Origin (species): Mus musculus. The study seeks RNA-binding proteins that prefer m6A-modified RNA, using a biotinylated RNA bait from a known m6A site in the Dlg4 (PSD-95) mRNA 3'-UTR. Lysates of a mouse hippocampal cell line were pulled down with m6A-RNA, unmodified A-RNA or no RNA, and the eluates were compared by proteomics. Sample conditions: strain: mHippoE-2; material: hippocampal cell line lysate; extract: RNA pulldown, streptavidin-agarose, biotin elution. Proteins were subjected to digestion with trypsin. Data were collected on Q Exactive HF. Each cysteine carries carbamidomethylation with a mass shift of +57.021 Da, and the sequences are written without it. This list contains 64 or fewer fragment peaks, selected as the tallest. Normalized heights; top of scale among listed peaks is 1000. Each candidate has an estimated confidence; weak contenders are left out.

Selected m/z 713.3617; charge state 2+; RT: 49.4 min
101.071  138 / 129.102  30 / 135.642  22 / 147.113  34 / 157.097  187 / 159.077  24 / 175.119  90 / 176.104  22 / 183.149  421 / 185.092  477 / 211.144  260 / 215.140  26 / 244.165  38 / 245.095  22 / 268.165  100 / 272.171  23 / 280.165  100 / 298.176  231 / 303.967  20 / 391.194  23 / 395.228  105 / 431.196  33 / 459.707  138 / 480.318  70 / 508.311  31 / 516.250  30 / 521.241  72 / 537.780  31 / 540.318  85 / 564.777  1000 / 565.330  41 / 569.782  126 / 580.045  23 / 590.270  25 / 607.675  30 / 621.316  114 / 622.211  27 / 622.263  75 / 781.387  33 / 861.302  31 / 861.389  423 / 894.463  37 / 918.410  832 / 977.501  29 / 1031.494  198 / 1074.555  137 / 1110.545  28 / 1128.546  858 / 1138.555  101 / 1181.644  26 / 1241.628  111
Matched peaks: 564.777: y11++; 1128.546: y11; 918.410: y9; 185.092: b2; 861.389: y8; 183.149: int(PL-CO); 211.144: int(PL); 298.176: b3; 1031.494: y10; 157.097: a2; 459.707: y9++; 621.316: y12++; 1241.628: y12; 395.228: b4; 268.165: int(PIG); 280.165: b3-H2O; 175.119: y1; 480.318: a5; 565.330: b6; 431.196: y8++; 508.311: b5; 516.250: y10++; 1110.545: y11-H2O; 590.270: y5; 272.171: y2
Hits:
1. SPLPIGPSSCASPR: 0.99
Molecular formula: C60H100N18O20S; Error: +0.5 ppm; Explained intensity: 82%; Backbone bonds with an ion: 8 of 13; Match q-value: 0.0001; Observed mass: 1424.709 Da; Residues the ladder does not order: S1-P2, P7-S9, C10-S12
Another precursor seems to contribute: TGQPM[Oxidation]INLYTDR (2+, m/z 712.85): 159.077: b2; 391.194: y3; 781.387: y6; 894.463: y7; 1138.555: y9